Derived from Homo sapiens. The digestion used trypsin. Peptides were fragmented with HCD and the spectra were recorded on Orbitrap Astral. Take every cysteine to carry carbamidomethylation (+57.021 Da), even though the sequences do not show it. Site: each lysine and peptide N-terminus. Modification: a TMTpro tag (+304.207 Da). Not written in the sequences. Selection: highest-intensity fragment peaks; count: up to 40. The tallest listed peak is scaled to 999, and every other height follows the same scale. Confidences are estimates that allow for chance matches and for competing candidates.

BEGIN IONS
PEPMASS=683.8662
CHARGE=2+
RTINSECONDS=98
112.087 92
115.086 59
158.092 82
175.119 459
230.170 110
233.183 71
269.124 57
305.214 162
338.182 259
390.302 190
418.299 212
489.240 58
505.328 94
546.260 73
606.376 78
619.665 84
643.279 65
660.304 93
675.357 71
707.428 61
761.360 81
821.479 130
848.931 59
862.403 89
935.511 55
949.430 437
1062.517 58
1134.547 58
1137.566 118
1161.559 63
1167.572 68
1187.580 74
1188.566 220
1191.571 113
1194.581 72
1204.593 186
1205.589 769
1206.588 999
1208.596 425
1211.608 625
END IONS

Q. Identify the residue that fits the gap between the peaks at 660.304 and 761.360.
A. A gap of 101.056 fits threonine (T), residue mass 101.048.

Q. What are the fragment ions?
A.
| m/z | ion |
|---|---|
| 175.119 | y1 +R |
| 489.240 | y4 +GQE |
| 546.260 | y5 +G |
| 660.304 | y6 +N |
| 761.360 | y7 +T |
| 862.403 | y8 +T |
| 949.430 | y9 +S |
| 418.299 | b1 +I |
| 505.328 | b2 +S |
| 606.376 | b3 +T |
| 707.428 | b4 +T |
| 821.479 | b5 +N |
| 935.511 | b7 +GG |
| 158.092 | y1-NH3 |
| 643.279 | y6-NH3 |
| 390.302 | a1 |
| 675.357 | precursor-NH3++ |
| 112.087 | immonium R-NH3 |
| 305.214 | intact tag |

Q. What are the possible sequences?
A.
- ISTTNGGQER, probability 0.99

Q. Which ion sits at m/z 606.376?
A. It is b3 at m/z 606.376: the first 3 residues (IST), charge 1+.